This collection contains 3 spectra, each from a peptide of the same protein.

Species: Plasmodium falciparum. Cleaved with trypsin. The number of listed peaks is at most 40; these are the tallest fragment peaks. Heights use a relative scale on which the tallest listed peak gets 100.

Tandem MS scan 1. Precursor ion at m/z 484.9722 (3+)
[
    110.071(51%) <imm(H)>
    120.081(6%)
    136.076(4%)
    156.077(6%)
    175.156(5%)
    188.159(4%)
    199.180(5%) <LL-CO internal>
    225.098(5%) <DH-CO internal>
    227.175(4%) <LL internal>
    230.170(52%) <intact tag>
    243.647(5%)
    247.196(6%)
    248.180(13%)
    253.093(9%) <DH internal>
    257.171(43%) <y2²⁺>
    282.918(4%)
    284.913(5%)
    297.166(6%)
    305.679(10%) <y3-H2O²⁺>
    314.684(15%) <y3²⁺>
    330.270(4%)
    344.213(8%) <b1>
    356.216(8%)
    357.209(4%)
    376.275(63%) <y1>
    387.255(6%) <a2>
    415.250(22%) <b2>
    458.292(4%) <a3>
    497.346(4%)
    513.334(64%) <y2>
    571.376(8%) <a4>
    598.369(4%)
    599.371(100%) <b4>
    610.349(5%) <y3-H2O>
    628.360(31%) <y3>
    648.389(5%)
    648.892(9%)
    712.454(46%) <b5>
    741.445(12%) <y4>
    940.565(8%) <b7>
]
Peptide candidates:
  [TMT6plex]-NAALLIDHK[TMT6plex] [99%]

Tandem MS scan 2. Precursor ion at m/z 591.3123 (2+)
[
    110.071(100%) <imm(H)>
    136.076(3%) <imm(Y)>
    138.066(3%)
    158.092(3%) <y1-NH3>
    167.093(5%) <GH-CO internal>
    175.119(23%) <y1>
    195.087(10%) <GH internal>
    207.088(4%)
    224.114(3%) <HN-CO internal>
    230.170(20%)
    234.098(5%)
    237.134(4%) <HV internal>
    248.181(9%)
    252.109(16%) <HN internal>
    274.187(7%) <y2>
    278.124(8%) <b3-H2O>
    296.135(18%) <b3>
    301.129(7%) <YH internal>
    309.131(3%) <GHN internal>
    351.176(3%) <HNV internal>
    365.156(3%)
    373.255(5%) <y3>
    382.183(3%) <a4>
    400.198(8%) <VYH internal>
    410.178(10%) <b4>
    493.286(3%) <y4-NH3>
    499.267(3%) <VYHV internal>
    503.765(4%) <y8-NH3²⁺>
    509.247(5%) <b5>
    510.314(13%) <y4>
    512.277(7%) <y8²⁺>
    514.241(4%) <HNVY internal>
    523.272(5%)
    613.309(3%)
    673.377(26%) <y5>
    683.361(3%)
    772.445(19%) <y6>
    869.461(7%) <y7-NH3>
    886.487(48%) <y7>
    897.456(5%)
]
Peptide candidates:
  TGHNVYHVVR [99%]

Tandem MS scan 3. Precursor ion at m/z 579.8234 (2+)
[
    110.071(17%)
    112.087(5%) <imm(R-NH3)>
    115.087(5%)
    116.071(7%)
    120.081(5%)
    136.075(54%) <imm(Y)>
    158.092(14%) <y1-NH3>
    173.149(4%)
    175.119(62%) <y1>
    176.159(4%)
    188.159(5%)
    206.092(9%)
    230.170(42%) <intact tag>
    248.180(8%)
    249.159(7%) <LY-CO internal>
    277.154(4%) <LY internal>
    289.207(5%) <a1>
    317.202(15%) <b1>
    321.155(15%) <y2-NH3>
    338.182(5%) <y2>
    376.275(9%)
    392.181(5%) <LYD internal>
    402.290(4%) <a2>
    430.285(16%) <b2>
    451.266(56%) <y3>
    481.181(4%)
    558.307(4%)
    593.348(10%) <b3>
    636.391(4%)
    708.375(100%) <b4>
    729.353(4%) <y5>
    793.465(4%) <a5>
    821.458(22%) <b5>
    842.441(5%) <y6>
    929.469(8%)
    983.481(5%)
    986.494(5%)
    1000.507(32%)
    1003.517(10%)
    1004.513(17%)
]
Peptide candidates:
  [TMT6plex]-SLYDLYR [99%]

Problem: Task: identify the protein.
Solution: Probable ATP-dependent 6-phosphofructokinase (PF3D7_0915400, Q8I2Z8).

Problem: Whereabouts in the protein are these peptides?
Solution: TGHNVYHVVR (347-356), NAALLIDHK (536-544), SLYDLYR (610-616).

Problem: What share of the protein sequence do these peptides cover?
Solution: 2% (26 of 1418 residues).